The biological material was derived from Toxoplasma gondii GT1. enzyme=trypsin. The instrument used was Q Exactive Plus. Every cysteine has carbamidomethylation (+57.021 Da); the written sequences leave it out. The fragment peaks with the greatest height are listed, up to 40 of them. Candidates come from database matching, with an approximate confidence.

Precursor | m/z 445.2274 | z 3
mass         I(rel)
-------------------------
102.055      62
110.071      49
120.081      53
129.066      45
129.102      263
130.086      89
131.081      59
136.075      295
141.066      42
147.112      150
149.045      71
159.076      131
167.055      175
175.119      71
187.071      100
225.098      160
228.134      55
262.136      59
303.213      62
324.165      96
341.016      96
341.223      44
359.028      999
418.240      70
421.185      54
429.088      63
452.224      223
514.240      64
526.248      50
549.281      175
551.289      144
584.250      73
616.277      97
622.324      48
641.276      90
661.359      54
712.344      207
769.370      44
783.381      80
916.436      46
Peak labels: 136.08 is immonium Y, 129.10 is y1-H2O, 452.22 is b4, 712.34 is y5, 549.28 is y4, 225.10 is b2, 147.11 is y1, 551.29 is b5, 324.17 is b3, 130.09 is y1-NH3, 783.38 is y6, 418.24 is y3, 303.21 is y2, 110.07 is immonium H, 622.32 is b6, 916.44 is b8
Rank 1: SHVQVAYMDRK (99%)
Formula: C57H92N18O17S
Theoretical neutral mass: 1332.6609 Da
Mass error: -0.4 ppm
Intensity explained: 45%
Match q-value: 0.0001
Protein: cAMP-dependent protein kinase regulatory subunit (TGGT1_242070, A0A125YLM5)
Protein positions: 339-349
Taxon: Toxoplasma gondii
Measured neutral mass: 1332.660 Da
Residues whose order the peaks leave open: S1-H2